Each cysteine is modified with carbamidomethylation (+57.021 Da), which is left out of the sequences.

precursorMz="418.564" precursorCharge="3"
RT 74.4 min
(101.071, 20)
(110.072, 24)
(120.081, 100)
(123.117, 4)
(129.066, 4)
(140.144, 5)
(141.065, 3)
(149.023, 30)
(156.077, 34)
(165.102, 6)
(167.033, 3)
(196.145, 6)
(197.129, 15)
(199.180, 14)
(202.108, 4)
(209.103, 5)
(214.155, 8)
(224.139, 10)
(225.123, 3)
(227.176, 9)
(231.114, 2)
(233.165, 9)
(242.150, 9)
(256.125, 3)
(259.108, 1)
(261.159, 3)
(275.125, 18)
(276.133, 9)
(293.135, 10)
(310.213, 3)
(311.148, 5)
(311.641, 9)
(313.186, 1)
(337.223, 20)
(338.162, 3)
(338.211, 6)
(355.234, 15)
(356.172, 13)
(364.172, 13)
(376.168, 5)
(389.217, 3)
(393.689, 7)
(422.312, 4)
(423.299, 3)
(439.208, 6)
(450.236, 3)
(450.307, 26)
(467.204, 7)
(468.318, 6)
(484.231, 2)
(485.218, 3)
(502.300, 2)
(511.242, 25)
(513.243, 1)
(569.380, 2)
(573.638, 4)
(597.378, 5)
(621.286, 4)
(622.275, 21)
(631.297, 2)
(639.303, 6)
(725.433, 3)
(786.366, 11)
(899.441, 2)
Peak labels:
m/z 101.07: a_1
m/z 110.07: Imm-H
m/z 120.08: Imm-F
m/z 156.08: y_1
m/z 199.18: int LL-CO
m/z 209.10: int AH
m/z 214.16: a_2
m/z 224.14: b_2-H2O
m/z 225.12: b_2-NH3
m/z 227.18: int LL
m/z 233.17: int LF-CO
m/z 242.15: b_2
m/z 256.13: y_4^2+
m/z 261.16: int LF
m/z 275.13: y_2-H2O
m/z 276.13: int FQ
m/z 293.14: y_2
m/z 311.64: y_5-NH3^2+
m/z 337.22: b_3-H2O
m/z 338.21: b_3-NH3
m/z 355.23: b_3
m/z 356.17: int FAH
m/z 364.17: y_3
m/z 389.22: int LFQ
m/z 393.69: y_6^2+
m/z 450.24: y_7^2+
m/z 450.31: b_4-H2O
m/z 468.32: b_4
m/z 484.23: int QFAH
m/z 502.30: int LLFQ
m/z 511.24: y_4
m/z 597.38: b_5-H2O
m/z 622.28: y_5-NH3
m/z 639.30: y_5
m/z 725.43: b_6-H2O
m/z 786.37: y_6
m/z 899.44: y_7
Potential peptides: {"QLLLFQFAHH": "secure, 99%"}
Calculated monoisotopic mass: 1252.6717 Da
Bonds covered: 8 of 9
Species: Homo sapiens
Order not fixed by the main ion series: Q1-L2

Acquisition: Sample from Homo sapiens. Recorded for this sample: strain: Jurkat; extract: K-GG peptide immunoprecipitation; method: SILAC triple labelling (light/medium/heavy), basic reversed-phase fractionation; fraction: basic reversed-phase fraction 8. Spectra were acquired by HCD fragmentation.